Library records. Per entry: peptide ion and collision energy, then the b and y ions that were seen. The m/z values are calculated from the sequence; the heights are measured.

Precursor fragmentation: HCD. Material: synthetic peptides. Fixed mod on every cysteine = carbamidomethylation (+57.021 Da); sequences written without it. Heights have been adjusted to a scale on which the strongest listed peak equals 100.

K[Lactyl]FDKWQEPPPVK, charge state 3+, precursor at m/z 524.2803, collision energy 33
147.113 -- 75 [y1], 246.181 -- 6 [y2], 269.173 -- 19 [y5^2], 296.160 -- 6 [b4^2], 343.234 -- 28 [y3],
440.287 -- 66 [y4], 463.219 -- 11 [b3], 537.340 -- 100 [y5], 591.314 -- 29 [b4], 666.382 -- 8 [y6],
777.393 -- 26 [b5], 905.452 -- 8 [b6], 1034.494 -- 9 [b7]

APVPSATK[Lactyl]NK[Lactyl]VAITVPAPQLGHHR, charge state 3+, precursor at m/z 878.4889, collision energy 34
169.097 -- 25 [b2], 175.119 -- 37 [y1], 268.166 -- 16 [b3], 312.178 -- 5 [y2], 422.730 -- 11 [y7^2],
449.237 -- 3 [y3], 506.258 -- 6 [y4], 506.775 -- 4 [y9^2], 569.809 -- 29 [b10^2], 619.342 -- 7 [y5],
619.343 -- 7 [b11^2], 654.862 -- 3 [b12^2], 844.454 -- 16 [y7], 848.486 -- 2 [y15^2], 915.491 -- 6 [y8],
938.494 -- 4 [b9], 1012.544 -- 100 [y9], 1111.612 -- 8 [y10], 1138.610 -- 13 [b10], 1212.660 -- 15 [y11],
1237.679 -- 6 [b11], 1308.716 -- 5 [b12], 1325.744 -- 6 [y12], 1396.781 -- 8 [y13]

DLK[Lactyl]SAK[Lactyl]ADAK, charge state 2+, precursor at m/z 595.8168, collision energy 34
147.113 -- 24 [y1], 218.150 -- 24 [y2], 229.118 -- 17 [b2], 333.177 -- 15 [y3], 404.214 -- 20 [y4],
429.234 -- 30 [b3], 481.761 -- 11 [y8^2], 516.266 -- 3 [b4], 587.304 -- 2 [b5], 604.330 -- 15 [y5],
675.367 -- 28 [y6], 762.399 -- 100 [y7], 962.515 -- 34 [y8]

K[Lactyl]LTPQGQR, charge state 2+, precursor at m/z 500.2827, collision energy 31
175.119 -- 38 [y1], 244.632 -- 1 [y4^2], 293.159 -- 11 [y5^2], 303.178 -- 11 [y2], 314.207 -- 47 [b2],
343.683 -- 7 [y6^2], 360.199 -- 13 [y3], 415.255 -- 59 [b3], 488.258 -- 6 [y4], 512.308 -- 1 [b4],
585.310 -- 100 [y5], 640.366 -- 1 [b5], 686.358 -- 73 [y6], 799.442 -- 12 [y7]

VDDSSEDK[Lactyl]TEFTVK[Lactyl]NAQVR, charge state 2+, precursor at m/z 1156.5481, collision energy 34
175.119 -- 100 [y1], 274.187 -- 14 [y2], 402.246 -- 13 [y3], 473.283 -- 16 [y4], 587.326 -- 48 [y5],
787.442 -- 81 [y6], 886.510 -- 47 [y7], 987.558 -- 66 [y8], 1134.627 -- 54 [y9], 1263.669 -- 56 [y10],
1364.717 -- 82 [y11], 1564.833 -- 21 [y12]

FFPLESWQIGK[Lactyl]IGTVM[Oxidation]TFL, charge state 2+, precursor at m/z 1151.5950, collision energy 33
279.170 -- 93 [y2], 295.144 -- 100 [b2], 392.197 -- 56 [b3], 505.281 -- 24 [b4], 527.253 -- 62 [y4],
634.324 -- 64 [b5], 721.356 -- 38 [b6], 897.475 -- 23 [y8], 907.435 -- 52 [b7], 1035.493 -- 47 [b8],
1148.578 -- 59 [b9], 1405.715 -- 42 [b11]